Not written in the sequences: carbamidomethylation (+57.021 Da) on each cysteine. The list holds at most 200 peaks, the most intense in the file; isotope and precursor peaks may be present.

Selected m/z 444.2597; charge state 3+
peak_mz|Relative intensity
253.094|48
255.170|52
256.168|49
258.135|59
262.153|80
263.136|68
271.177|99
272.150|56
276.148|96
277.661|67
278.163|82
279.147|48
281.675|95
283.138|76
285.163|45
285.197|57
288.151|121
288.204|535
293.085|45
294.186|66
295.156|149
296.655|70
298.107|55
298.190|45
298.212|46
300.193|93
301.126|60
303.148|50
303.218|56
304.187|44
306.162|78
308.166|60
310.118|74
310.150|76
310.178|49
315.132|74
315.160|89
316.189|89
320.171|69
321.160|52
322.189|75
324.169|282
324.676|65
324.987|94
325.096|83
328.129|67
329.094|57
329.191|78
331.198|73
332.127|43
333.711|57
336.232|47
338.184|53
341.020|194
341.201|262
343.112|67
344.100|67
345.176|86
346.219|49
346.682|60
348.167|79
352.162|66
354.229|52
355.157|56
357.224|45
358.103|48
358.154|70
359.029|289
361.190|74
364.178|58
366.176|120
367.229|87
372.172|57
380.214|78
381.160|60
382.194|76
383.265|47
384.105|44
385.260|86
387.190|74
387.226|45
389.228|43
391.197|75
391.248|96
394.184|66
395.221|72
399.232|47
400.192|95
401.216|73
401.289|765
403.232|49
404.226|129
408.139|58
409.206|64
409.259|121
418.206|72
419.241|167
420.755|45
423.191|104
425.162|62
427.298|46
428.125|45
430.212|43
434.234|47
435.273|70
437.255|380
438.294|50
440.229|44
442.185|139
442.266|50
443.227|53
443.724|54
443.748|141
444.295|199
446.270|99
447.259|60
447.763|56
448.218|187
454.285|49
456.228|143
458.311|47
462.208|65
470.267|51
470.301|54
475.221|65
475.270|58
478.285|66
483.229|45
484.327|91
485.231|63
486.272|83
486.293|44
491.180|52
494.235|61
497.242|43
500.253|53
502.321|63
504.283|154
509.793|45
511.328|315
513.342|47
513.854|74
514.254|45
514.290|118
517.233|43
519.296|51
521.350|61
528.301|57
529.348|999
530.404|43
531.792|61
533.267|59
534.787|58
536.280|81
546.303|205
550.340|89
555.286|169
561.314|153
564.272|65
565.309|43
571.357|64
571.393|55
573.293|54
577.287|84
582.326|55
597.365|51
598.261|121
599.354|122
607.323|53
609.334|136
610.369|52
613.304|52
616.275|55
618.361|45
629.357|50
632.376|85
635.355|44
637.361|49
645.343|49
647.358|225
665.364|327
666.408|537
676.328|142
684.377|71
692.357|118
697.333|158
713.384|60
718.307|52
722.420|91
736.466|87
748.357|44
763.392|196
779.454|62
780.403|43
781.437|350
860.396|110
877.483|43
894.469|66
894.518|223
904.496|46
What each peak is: 288.204 is y2 +LR; 401.289 is y3 +L; 529.348 is y4 +Q; 666.408 is y5 +H; 333.711 is y5(2+); 781.437 is y6 +D; 894.518 is y7 +L; 324.169 is b3 +HSV; 437.255 is b4 +I; 550.340 is b5 +L; 665.364 is b6 +D; 271.177 is y2-17; 419.241 is b4-18; 647.358 is b6-18; 409.259 is a4; 300.193 is internal SVI; 366.176 is internal LDH; 494.235 is internal LDHQ
Possible sequences:
1. HSVILDHQLLR, firm, 99%
Modifications: none; Chemical formula: C59H99N19O16; Monoisotopic mass: 1329.7517 Da; Mass error: +4.2 ppm; Matched intensity: 28%; Cleavages seen: 7 of 10; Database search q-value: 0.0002; Organism: Hordeum vulgare; Residues the ladder does not order: H1-V3, L10-R11

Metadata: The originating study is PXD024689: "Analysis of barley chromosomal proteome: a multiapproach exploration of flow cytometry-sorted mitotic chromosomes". Taxon: Hordeum vulgare. Recorded for this sample: strain: Morex. Digestion enzyme: trypsin. Acquisition was done on maXis.